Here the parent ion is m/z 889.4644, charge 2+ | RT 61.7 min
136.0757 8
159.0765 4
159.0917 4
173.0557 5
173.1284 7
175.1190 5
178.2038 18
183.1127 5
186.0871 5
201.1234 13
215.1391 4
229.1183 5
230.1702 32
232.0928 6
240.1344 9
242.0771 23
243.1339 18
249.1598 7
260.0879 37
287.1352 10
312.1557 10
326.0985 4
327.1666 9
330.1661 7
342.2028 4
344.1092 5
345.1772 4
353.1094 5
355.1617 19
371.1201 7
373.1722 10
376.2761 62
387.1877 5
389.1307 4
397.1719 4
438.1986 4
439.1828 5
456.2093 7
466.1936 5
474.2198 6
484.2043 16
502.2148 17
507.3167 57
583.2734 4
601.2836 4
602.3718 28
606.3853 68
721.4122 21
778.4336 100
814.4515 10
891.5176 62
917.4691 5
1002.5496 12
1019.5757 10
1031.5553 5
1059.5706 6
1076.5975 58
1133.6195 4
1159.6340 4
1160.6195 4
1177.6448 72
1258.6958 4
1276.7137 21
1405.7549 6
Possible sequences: {"DGSLEVTGQLGDVMK[TMT6plex]": 0.99}
Mods: a TMT 6/10/11-plex tag on K15
Chemical formula: C72[13C]4H129N18[15N]O27S
Precursor error: +0.7 ppm
Cleavages seen: 13 of 14
Taxon: Mus musculus
Annotation: 159.08: TG internal; 173.06: b2; 173.13: SL-CO internal; 183.11: SL-H2O internal; 186.09: GQ internal; 201.12: SL internal; 215.14: LE-CO internal; 229.12: EV internal; 230.17: intact tag; 232.09: a3; 242.08: b3-H2O; 243.13: LE internal; 260.09: b3; 287.14: TGQ internal; 312.16: SLE-H2O internal; 330.17: SLE internal; 342.20: LEV internal; 345.18: a4; 355.16: b4-H2O; 373.17: b4; 376.28: y1; 387.19: GSLE internal; 474.22: a5; 484.20: b5-H2O; 502.21: b5; 507.32: y2; 583.27: b6-H2O; 601.28: b6; 606.39: y3; 721.41: y4; 778.43: y5; 891.52: y6; 1002.55: y7-NH3; 1019.58: y7; 1059.57: y8-NH3; 1076.60: y8; 1159.63: y9-H2O; 1160.62: y9-NH3; 1177.64: y9; 1258.70: y10-H2O; 1276.71: y10; 1405.75: y11

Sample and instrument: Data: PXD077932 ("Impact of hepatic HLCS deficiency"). Sample origin: Mus musculus. Sample details: run type: fraction series; material: liver; genotype: Hlcs floxed; time: 24 h fasted; tmt mix: eGFP-injected control and iCre-injected Hlcs liver knockout; fraction: 21. Enzyme: trypsin. The measurements used Orbitrap Fusion Lumos as the mass spectrometer and HCD for fragmentation.